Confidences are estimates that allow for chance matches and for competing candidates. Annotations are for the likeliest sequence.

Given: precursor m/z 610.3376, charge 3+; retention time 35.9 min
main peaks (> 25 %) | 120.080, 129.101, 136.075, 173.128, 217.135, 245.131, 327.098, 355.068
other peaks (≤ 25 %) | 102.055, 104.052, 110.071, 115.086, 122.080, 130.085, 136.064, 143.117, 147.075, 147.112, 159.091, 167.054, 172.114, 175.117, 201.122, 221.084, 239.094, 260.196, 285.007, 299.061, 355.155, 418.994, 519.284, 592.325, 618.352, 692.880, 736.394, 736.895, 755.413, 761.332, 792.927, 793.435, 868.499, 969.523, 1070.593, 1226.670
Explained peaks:
  175.117 y1
  519.284 y5
  618.352 y6
  755.413 y7
  868.499 y8
  1070.593 y10
  1226.670 y12
  692.880 y14^2+
  736.394 y15^2+
  792.927 y16^2+
  245.131 b2
  217.135 a2
  104.052 imm M
  110.071 imm H
  736.895 y15^2+ isotope
  793.435 y16^2+ isotope
Best match: MLISSAGVTTLHVVTGSR
Posterior probability: 99%
Other contenders: none
Mods: none; Calculated mass: 1827.9877 Da; Mass error: +1.8 ppm; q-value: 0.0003; From protein: GTPase HflX (hflX, Q9KV10); Protein positions: 32-49; Taxon: Vibrio cholerae; Neutral mass: 1827.991 Da; Residues whose order the peaks leave open: M1-L2, S5-A6, G7-V8, V14-S17

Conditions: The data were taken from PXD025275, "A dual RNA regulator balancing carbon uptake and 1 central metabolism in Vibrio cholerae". The biological source of the sample is Vibrio cholerae O1 biovar El Tor str. N16961. Co-immunoprecipitation proteomics to identify proteins binding the small protein VcdP in Vibrio cholerae. Wild-type cells carrying an empty vector control or a SPA-tagged VcdP over-expression plasmid were pulled down with anti-FLAG antibody, in three replicates each. Conditions of this sample: material: cell lysate immunoprecipitate; genotype: wild type with empty vector control; treatment: anti-FLAG pull-down; medium: LB; time: mid-log phase. The protease here was trypsin. Which instrument and fragmentation? Q Exactive Plus and HCD.